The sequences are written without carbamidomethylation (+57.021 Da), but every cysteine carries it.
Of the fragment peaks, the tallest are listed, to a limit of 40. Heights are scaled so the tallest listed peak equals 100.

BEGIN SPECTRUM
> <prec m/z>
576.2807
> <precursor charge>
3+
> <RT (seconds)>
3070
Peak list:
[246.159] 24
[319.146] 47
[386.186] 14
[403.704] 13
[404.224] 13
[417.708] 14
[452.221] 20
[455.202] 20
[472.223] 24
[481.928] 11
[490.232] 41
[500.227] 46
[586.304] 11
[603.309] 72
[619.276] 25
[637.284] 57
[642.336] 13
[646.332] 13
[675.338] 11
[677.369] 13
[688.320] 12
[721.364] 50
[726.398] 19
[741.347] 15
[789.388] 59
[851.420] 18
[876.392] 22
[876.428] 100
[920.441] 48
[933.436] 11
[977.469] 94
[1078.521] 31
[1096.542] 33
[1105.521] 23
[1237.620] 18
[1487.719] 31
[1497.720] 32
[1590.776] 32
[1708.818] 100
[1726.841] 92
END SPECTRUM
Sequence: HTFNHLTSWLEDAR (confidence 99%)
Modified residues: none | Elemental formula: C77H111N23O23 | Theoretical neutral mass: 1725.8223 Da | Share of listed intensity explained: 59% | Bonds covered: 9 of 13 | Observed mass: 1725.820 Da
Matched peaks:
y7: 876.428
y8: 977.469
p: 1726.841
y5: 603.309
y6: 789.388
b5: 637.284
b8-H2O: 920.441
b5++: 319.146
b4: 500.227
y4: 490.232
b5-H2O: 619.276
y4-H2O: 472.223
y2: 246.159
b10: 1237.620
b7: 851.420
b12++: 741.347
b3: 386.186

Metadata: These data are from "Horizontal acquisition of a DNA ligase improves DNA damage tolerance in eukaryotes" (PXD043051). Organism: Adineta vaga. Sample details: material: whole animal soluble protein extract. Proteins were proteolysed with trypsin. Run on timsTOF Pro.